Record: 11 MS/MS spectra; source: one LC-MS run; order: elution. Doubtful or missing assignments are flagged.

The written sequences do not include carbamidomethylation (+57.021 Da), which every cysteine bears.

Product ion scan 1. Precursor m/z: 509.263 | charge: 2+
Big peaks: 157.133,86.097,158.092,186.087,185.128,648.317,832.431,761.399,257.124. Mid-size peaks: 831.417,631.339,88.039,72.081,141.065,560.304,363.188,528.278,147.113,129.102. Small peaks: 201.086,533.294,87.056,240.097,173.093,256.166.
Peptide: NAALN[+0.9840]GISEK
Estimated confidence: secure
Modified residues: deamidation on N5
Elemental formula: C42H72N12O17
Bond coverage: 6 of 9
From protein: Ribosomal RNA large subunit methyltransferase I (rlmI, Q88CQ3)
Measured neutral mass: 1016.511 Da
Ion assignments:
86.097	imm. L/I
87.056	a1+
129.102	y1-H2O+
147.113	y1+
157.133	int(AL-CO)
158.092	a2+
185.128	int(AL)
186.087	b2+
240.097	b3-NH3+
256.166	int(AAL)
257.124	b3+
363.188	y3+
533.294	y5+
648.317	y6+
761.399	y7+
832.431	y8+

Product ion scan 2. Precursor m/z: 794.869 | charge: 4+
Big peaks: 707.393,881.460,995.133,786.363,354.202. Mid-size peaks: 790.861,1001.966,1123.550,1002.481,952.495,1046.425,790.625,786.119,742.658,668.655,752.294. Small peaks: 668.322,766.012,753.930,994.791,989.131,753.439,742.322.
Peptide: GHN[+0.9840]GGGGVDFFKPHETTNAEGNASSPHNLAR
Estimated confidence: favoured
Measured neutral mass: 3175.447 Da
Ion assignments:
354.202	y6++
668.322	y19+++
668.655	y19+++ iso1
707.393	y6+
742.322	b22+++
742.658	b22+++ iso1
752.294	b9+
766.012	b23+++
790.625	prec-NH3++++
881.460	y8+
952.495	y9+
994.791	y29+++
1001.966	y19++
1046.425	b11+
1123.550	y11+

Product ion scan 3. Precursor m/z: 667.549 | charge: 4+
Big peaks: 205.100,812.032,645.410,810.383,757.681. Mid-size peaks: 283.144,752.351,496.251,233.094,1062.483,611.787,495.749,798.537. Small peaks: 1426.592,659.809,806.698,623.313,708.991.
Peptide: TMYFNDDNRESGIDQKESGQGFK isolated at M+1
Estimated confidence: uncertain
Measured neutral mass: 2666.167 Da (M+1 peak)
Ion assignments:
205.100	a2+
233.094	b2+
495.749	y9-H2O++
496.251	y9-NH3++
623.313	y6+
752.351	y7+
757.681	y20+++
812.032	y21+++
1062.483	y19++

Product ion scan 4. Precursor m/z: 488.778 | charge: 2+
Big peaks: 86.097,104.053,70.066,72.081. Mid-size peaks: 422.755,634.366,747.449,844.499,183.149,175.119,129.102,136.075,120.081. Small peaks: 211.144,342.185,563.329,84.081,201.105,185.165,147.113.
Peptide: MPLAQFIR isolated at M+1
Estimated confidence: secure
Modified residues: none
Elemental formula: C45H74N12O10S
Bond coverage: 5 of 7
From protein: K(+)/H(+) antiporter NhaP2 (nhaP2, Q88CW4)
Measured neutral mass: 975.541 Da (M+1 peak)
Ion assignments:
70.066	imm. P
86.097	imm. L/I
104.053	imm. M
120.081	imm. F
175.119	y1+
183.149	int(PL-CO)
201.105	a2+
211.144	int(PL)
342.185	b3+
422.755	y7++
563.329	y4+
634.366	y5+
747.449	y6+
844.499	y7+

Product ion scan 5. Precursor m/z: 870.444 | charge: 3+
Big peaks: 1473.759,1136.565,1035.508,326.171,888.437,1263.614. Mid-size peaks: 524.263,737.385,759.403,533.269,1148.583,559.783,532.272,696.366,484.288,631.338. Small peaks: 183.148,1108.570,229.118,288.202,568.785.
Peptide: VEVRPN[+0.9840]GPQSAPIDLFEQVDELR
Estimated confidence: probable
Modified residues: deamidation on N6
Elemental formula: C114H181N31O39
Bond coverage: 13 of 22
From protein: Biosynthetic arginine decarboxylase (speA, Q88QC7)
Measured neutral mass: 2608.310 Da
Ion assignments:
229.118	b2+
288.202	y2+
326.171	int(PID)
484.288	b4+
524.263	b10-H2O++
532.272	y4+
533.269	b10++
559.783	b11-H2O++
568.785	b11++
631.338	y5+
696.366	b6+
737.385	y12++
759.403	y6+
888.437	y7+
1035.508	y8+
1108.570	a11+
1136.565	b11+
1148.583	y9+
1263.614	y10+
1473.759	y12+

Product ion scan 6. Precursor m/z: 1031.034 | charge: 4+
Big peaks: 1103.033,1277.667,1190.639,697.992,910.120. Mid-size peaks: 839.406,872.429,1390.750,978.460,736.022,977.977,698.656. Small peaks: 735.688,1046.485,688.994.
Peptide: VRESSYLTREELFDNDHIPVDVLISPEQVVTNYIK isolated at M+3
Estimated confidence: uncertain
Measured neutral mass: 4120.107 Da (M+3 peak)
Ion assignments:
697.992	b17+++
735.688	b18+++
736.022	b18+++ iso1
839.406	b21+++
872.429	b22+++
910.120	b23+++
1046.485	b17++
1103.033	b18++
1190.639	y10+
1277.667	y11+
1390.750	y12+

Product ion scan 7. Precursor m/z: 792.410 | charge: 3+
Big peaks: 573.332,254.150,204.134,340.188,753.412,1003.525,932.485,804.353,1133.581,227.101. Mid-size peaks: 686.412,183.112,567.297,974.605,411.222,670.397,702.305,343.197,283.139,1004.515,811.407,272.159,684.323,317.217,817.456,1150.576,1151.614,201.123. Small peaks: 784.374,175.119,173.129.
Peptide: VTAAPELAPGQSTFADMLGQAIGK isolated at M+2
Estimated confidence: favoured
Close rivals: ATVAPELAPGQSTFADMLGQAIGK isolated at M+2 (outside chance)
Another sequence also explains some of the peaks.
Measured neutral mass: 2374.208 Da (M+2 peak)
Ion assignments (top candidate):
173.129	a2+
183.112	b2-H2O+
201.123	b2+
204.134	y2+
227.101	int(PE)
254.150	b3-H2O+
272.159	b3+
283.139	int(PGQ)
317.217	y3+
340.188	int(PEL)
343.197	b4+
411.222	int(APEL)
573.332	y6+
686.412	y7+
753.412	b8+
817.456	y8+
932.485	y9+
1003.525	y10+

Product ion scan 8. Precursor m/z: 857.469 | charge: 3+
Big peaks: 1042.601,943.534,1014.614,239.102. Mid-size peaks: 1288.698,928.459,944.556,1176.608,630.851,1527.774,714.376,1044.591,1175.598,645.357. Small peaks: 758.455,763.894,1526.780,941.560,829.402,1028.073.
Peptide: LRDFLLGQVPPLAYKDINYLYG isolated at M+2
Estimated confidence: uncertain
Measured neutral mass: 2569.385 Da (M+2 peak)
Ion assignments:
239.102	y2+
758.455	b6+
763.894	y13++
943.534	b8+
1042.601	b9+
1526.780	y13+
1527.774	y13+ iso1

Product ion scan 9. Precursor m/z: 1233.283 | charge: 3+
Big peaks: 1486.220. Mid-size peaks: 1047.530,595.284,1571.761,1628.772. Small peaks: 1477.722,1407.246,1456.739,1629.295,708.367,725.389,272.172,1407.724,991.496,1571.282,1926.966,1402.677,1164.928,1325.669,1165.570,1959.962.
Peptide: ALQQNGLPANCLTLEITETTAMHDADASLTVLQR isolated at M+2
Estimated confidence: uncertain
Measured neutral mass: 3696.827 Da (M+2 peak)
Ion assignments:
595.284	b6-NH3+
708.367	b7-NH3+
725.389	b7+
1325.669	y12+
1456.739	y13+
1477.722	b14-NH3+
1486.220	y27++
1571.282	y29++
1959.962	y18+

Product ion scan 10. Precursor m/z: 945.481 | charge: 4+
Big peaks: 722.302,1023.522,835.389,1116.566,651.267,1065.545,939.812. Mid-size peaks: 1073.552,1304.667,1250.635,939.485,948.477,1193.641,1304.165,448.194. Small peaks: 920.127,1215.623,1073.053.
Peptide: TLCQHLLAQPSPFTNAVHLATQAQEALLACGMQR isolated at M+3
Estimated confidence: uncertain
Measured neutral mass: 3777.895 Da (M+3 peak)
Ion assignments:
651.267	y5+
722.302	y6+
835.389	y7+
948.477	y8+
1065.545	b9+
1250.635	b23++

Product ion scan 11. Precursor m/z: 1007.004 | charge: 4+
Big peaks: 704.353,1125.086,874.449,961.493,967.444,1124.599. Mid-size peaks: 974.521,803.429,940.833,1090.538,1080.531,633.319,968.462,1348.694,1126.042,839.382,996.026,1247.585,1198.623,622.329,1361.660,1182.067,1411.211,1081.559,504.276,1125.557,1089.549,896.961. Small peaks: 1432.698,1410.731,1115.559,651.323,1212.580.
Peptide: KAGSSLESITSTVSSIQSM[+15.9949]NQQIAAAAEQQSAVAEEISR isolated at M+1
Estimated confidence: uncertain
Measured neutral mass: 4023.987 Da (M+1 peak)
Ion assignments:
504.276	y4+
622.329	b13-H2O++
633.319	y5+
704.353	y6+
803.429	y7+
874.449	y8+
961.493	y9+
974.521	b10+
1089.549	y10+
1348.694	b14+

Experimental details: The specimen is from Pseudomonas putida KT2440. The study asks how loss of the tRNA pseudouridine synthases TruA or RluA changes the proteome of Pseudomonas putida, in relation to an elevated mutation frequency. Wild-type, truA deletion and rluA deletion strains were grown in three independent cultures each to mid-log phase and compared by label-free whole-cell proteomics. Recorded for this sample: strain: PaW85 (KT2440 isogenic); material: whole cells; genotype: wild type; medium: M9 glucose + casamino acids; time: mid-log phase. The protein sample was treated with trypsin for digestion. Spectrometer: LTQ Orbitrap XL.